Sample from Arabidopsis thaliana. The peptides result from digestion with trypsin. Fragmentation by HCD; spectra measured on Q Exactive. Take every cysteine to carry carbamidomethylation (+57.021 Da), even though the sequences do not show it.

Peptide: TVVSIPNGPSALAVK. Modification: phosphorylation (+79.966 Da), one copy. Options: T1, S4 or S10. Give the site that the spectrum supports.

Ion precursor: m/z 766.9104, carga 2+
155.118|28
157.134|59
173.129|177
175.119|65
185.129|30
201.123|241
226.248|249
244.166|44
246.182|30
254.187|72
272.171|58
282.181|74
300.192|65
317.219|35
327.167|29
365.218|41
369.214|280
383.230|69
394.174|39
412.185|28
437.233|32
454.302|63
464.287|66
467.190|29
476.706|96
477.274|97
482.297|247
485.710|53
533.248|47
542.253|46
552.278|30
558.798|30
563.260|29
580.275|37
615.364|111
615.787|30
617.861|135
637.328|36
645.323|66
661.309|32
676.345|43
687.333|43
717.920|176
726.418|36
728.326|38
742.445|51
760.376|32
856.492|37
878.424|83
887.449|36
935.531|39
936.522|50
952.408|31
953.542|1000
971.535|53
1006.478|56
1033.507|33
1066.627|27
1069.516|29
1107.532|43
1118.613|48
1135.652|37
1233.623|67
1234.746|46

With the modification at S4, the peptide reads TVVS[Phospho]IPNGPSALAVK. The assignment to S4 agrees with b(2) at 201.123 and y(12) at 1233.623, while the assignment to T1 does not. Ion(s) y(10)²⁺ at 477.274, y(8) at 742.445 and y(10) at 953.542: match for S4, no match for S10.

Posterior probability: 99%
Matched peaks:
mz,ion
246.182,y(2)
317.219,y(3)
742.445,y(8)
856.492,y(9)
953.542,y(10)
477.274,y(10)²⁺
1066.627,y(11)
1233.623,y(12)
201.123,b(2)
300.192,b(3)
467.190,b(4)
580.275,b(5)
935.531,y(10)-H2O
936.522,y(10)-NH3
1135.652,y(12)-H3PO4
617.861,y(13)-H3PO4²⁺
282.181,b(3)-H2O
369.214,b(4)-H3PO4
482.297,b(5)-H3PO4
1118.613,b(12)-H3PO4
173.129,a(2)
552.278,a(5)
717.920,precursor-H3PO4²⁺
157.134,internal AL-CO
185.129,internal AL